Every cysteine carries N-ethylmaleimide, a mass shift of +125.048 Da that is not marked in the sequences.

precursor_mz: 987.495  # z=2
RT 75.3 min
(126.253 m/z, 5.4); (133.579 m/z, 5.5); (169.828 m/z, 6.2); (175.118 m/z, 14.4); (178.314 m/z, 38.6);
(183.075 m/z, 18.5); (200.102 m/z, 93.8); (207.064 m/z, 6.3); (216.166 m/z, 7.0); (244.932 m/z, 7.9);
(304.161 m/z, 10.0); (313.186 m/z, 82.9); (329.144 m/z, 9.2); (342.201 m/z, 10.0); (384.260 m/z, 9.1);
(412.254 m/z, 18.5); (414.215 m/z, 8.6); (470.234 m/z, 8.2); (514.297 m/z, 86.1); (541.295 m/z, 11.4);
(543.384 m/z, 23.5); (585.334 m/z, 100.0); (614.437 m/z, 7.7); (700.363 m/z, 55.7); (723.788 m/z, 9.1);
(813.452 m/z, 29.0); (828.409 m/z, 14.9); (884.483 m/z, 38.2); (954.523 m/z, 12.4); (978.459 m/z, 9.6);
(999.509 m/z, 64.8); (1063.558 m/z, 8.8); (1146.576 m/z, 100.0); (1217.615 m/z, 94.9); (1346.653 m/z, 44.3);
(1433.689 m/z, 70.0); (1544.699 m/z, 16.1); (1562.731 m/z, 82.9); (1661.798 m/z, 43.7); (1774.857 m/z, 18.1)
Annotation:
175.118 → y_1+ +R
304.161 → y_2+ +E
514.297 → y_4+ +PI
585.334 → y_5+ +A
700.363 → y_6+ +D
813.452 → y_7+ +L
884.483 → y_8+ +A
999.509 → y_9+ +D
1146.576 → y_10+ +F
1217.615 → y_11+ +A
1346.653 → y_12+ +E
1433.689 → y_13+ +S
1562.731 → y_14+ +E
1661.798 → y_15+ +V
200.102 → b_2+ +AQ
313.186 → b_3+ +I
412.254 → b_4+ +V
541.295 → b_5+ +E
828.409 → b_8+ +SEA
183.075 → b_2-NH3+
384.260 → a_4+
342.201 → int(IVE)
Match: AQIVESEAFDALDAPIER
Estimated confidence: almost certain
Modified residues: none; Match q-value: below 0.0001; Measured neutral mass: 1972.975 Da

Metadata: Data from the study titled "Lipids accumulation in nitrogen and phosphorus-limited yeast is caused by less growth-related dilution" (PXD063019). The study covers Yarrowia lipolytica and Rhodotorula toruloides. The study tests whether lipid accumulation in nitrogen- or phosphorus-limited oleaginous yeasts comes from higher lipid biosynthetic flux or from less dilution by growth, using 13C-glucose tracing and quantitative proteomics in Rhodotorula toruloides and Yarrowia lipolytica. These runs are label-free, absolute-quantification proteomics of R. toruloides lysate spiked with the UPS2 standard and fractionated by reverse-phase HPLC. Recorded for this sample: strain: IFO0880; material: cells; method: label-free data-dependent acquisition, Orbitrap Fusion Lumos. Protease for the digest: trypsin. Precursor fragmentation: HCD.